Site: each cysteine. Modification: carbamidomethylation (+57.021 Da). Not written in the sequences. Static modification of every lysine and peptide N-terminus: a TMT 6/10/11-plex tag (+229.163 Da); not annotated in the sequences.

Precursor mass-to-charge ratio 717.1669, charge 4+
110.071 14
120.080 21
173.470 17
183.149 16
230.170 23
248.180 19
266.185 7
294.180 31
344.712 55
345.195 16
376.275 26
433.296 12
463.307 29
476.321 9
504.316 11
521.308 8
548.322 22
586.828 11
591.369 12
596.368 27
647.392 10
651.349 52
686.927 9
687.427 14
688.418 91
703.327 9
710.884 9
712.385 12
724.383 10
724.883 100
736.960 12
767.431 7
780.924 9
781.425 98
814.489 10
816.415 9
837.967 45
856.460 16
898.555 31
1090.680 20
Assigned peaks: {"y1 +K": 376.28, "y2 +S": 463.31, "y3 +Q": 591.37, "y4 +P": 688.42, "y4 2+": 344.71, "y6 +PI": 898.56, "y9 2+ +PPV": 596.37, "b1 +D": 345.20, "b6 2+": 521.31, "b7 2+ +M": 586.83, "b8 2+ +E": 651.35, "b9 2+ +F": 724.88, "b10 2+ +L": 781.43, "b11 2+ +L": 837.97, "int. PPV": 294.18, "int. PPVPI": 504.32, "Imm-F": 120.08, "whole tag": 230.17}
Peptide matches:
- DKNPGAMEFLLPPVPIPQSK (prob. 99%)
Mods: only the fixed ones
Calculated mass: 2864.6443 Da
Explained intensity: 72%
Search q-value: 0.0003
From protein: Uncharacterized protein (CTHT_0013540, G0S1G7)
Residues: 300-319
Protein's organism: Chaetomium thermophilum

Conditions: The analysed material came from Thermochaetoides thermophila. The sample: strain: CGMCC 3.17990; material: mycelium; medium: CCM medium; time: 3 days growth; temperature: 30, 50 and 55 °C mixed in one TMT set; fraction: 18. Proteins were digested with trypsin. Precursors were fragmented using HCD; instrument: Q Exactive Plus.